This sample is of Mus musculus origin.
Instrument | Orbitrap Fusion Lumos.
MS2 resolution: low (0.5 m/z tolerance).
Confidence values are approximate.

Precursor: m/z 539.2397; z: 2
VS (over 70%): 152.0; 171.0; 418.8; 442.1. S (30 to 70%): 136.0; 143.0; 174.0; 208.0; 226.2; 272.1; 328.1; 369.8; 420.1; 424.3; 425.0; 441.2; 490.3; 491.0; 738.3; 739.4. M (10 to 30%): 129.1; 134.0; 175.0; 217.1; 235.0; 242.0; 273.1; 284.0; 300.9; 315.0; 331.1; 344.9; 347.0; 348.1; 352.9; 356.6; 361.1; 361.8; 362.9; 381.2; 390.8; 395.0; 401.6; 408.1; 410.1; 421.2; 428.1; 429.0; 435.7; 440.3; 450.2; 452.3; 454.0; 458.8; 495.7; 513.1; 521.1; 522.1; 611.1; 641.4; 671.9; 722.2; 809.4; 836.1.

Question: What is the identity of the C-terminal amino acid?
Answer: R (arginine).

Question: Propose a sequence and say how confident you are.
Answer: VAAPQDGS(+79.97)PR (almost certain)

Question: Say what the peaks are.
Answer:
y7(2+) 418.8
b2 171.0
y2 272.1
a2 143.0
y7-H3PO4 738.3
precursor-H3PO4(2+) 490.3
y7 836.1
y5-H3PO4 513.1
y5 611.1
y6-NH3 722.2
y6-H3PO4 641.4
y8-H3PO4 809.4
b5-NH3 450.2
b3 242.0

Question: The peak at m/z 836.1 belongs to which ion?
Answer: m/z 836.1 = y7; the last 7 residues (PQDGSPR), charge 1+.

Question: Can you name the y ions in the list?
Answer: y2, y5 and y7.